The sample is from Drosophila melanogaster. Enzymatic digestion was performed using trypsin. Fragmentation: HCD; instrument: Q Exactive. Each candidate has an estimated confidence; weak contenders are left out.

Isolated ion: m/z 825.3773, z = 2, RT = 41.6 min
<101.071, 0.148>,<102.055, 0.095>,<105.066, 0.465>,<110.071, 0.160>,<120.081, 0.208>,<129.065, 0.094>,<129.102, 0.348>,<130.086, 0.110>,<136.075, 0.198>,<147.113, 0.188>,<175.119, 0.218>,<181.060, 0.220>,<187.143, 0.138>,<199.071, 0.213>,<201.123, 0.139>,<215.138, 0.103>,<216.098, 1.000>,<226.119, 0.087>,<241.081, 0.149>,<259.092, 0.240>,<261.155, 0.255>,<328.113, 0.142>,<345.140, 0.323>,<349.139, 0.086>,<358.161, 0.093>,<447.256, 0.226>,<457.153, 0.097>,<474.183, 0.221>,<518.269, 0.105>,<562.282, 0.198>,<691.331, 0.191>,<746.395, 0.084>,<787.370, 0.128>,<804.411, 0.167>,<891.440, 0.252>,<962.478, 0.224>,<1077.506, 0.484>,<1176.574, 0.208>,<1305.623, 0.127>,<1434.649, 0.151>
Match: SQEEVDASLEDSVNK (prob. 99%)
Formula: C66H108N18O31 | Precursor error: -1.7 ppm | Backbone bonds with an ion: 12 of 14 | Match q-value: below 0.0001 | Protein match: Nibrin (nbs, Q9VT40) | Residues: 766-780 | Organism: Drosophila melanogaster | Measured neutral mass: 1648.740 Da | Order taken from the database: S1-Q2, S12-V13
Marked peaks: imm Q at 101.071, imm E at 102.055, y1-H2O at 129.102, y1-NH3 at 130.086, y1 at 147.113, b2-NH3 at 199.071, internal-SL at 201.123, b2 at 216.098, internal-EE-H2O at 241.081, internal-EE at 259.092, y2 at 261.155, b3-NH3 at 328.113, b3 at 345.140, internal-EEV at 358.161, y4 at 447.256, b4-NH3 at 457.153, b4 at 474.183, y5 at 562.282, y6 at 691.331, y7 at 804.411, y8 at 891.440, y9 at 962.478, y10 at 1077.506, y11 at 1176.574, y12 at 1305.623, y13 at 1434.649